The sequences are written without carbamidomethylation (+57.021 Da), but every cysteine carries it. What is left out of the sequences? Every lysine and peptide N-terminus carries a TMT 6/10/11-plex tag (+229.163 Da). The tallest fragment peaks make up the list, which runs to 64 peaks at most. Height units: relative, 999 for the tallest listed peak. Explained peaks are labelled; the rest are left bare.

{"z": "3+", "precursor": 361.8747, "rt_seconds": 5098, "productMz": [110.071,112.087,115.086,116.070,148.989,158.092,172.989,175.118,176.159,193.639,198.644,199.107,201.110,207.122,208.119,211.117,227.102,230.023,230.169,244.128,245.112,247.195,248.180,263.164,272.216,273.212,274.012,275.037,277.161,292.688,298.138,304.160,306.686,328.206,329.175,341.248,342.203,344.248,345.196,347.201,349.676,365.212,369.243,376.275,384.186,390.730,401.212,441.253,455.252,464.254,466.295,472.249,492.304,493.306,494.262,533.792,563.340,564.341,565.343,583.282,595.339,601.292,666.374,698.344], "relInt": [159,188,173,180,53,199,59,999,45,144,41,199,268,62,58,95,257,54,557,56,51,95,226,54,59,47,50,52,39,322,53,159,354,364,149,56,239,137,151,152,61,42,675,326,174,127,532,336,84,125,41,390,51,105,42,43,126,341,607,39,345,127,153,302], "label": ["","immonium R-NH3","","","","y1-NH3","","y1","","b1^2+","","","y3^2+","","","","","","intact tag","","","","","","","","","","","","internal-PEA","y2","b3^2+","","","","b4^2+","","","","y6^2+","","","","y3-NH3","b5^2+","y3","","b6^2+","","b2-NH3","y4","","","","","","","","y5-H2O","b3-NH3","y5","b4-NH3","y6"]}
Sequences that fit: {"RPEAPER": 0.99}
Modified residues: only the fixed ones
Elemental formula: C43[13C]4H79N14[15N]O14
Mass error: -1.2 ppm
Matched intensity: 47%
Bonds covered: 6 of 6
Species: Chlamydomonas reinhardtii
Stretches of unproven order: none

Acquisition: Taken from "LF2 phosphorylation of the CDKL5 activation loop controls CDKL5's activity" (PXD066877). Species: Chlamydomonas reinhardtii. The study asks how the kinase CDKL5 (LF5) is activated by LF2 and how its loss changes cilia in Chlamydomonas. Purified flagella from wild type and lf5 mutant cells, along with CDKL5 mutant and rescued strains, were compared by TMT-labelled proteomics and phosphoproteomics. Each run holds a TMT mix of several strains. Experimental condition: method: TMT 6-plex, Q Exactive Plus. Digestion enzyme: trypsin. Fragment ions were generated by HCD.